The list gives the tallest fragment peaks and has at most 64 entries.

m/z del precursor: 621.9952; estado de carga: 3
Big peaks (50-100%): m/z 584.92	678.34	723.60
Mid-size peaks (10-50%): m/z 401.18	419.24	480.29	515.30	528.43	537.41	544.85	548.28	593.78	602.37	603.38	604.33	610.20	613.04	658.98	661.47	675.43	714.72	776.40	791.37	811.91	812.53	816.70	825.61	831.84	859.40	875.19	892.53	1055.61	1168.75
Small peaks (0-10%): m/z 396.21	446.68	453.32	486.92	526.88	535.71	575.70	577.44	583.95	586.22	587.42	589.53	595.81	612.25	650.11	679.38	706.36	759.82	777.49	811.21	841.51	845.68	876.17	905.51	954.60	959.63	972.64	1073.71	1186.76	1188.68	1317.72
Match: ITISSLQ(deam)DLTLYNPER, 95%
Molecular formula: C82H134N20O29
Precursor error: +0.6 ppm
Share of listed intensity explained: 48%
Backbone bonds with an ion: 8 of 15
Protein's organism: Homo sapiens
Peak identities: y_3 401.18; y_4 515.30; y_5 678.34; y_6 791.37; y_6^2 396.21; y_7 892.53; y_7^2 446.68; y_14^2 825.61; b_8 859.40; b_9 972.64; b_9^2 486.92; b_10 1073.71; b_10^2 537.41; b_11 1186.76; b_11^2 593.78; b_12^2 675.43; b_15^2 845.68; b_8-18 841.51; b_9-18 954.60; b_10-18 1055.61; b_10-18^2 528.43; b_11-18^2 584.92; b_13-18^2 723.60; y_5 isotope 679.38

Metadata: Sampled organism(s): Homo sapiens. Sample conditions: strain: HEK293T; material: cells; treatment: bait: MALAT1-targeting guide RNA; method: CARPID proximity labelling, LC-MS/MS. Protease for the digest: trypsin. Fragments were measured at unit resolution, so match them within 0.5 m/z.